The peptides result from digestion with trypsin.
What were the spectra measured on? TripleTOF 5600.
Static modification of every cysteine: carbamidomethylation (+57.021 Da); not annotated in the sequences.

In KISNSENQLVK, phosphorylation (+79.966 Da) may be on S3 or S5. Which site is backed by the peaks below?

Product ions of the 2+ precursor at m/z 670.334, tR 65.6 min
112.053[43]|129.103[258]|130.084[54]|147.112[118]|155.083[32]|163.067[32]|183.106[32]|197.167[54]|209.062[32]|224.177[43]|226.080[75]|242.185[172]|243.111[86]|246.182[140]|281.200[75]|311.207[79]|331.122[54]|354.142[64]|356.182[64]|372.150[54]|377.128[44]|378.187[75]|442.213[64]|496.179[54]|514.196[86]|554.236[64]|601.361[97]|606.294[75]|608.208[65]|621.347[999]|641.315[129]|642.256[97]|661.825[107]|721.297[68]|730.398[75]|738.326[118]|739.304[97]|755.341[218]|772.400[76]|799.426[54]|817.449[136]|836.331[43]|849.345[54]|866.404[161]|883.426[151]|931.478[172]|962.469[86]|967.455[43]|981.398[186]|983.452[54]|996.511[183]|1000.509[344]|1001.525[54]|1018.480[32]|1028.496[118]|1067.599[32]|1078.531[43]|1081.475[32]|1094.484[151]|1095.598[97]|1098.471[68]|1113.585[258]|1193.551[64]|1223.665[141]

Position of the modification: S3. Written out: KIS[+79.9663]NSENQLVK. Modification at S3 explains y7 at 817.449 and y8 at 931.478; modification at S5 does not.

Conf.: probable, 95%
Peak annotations: {"129.10": "y1-H2O", "130.08": "y1-NH3", "147.11": "y1", "224.18": "b2-H2O", "242.19": "b2", "246.18": "y2", "311.21": "b3-H3PO4", "331.12": "int(NSE)", "354.14": "int(ENQ-H2O)", "372.15": "int(ENQ)", "378.19": "b7-H3PO4++", "442.21": "b8-H3PO4++", "601.36": "y5", "606.29": "y10++", "621.35": "p-H3PO4++", "641.32": "b6-H3PO4", "661.83": "p-NH3++", "721.30": "b6-H2O", "730.40": "y6", "739.30": "b6", "799.43": "y7-H2O", "817.45": "y7", "836.33": "b7-NH3", "883.43": "b8-H3PO4", "931.48": "y8", "981.40": "b8", "996.51": "b9-H3PO4", "1000.51": "y9-H3PO4", "1081.48": "y9-NH3", "1094.48": "b9", "1095.60": "b10-H3PO4", "1098.47": "y9", "1113.59": "y10-H3PO4", "1193.55": "b10"}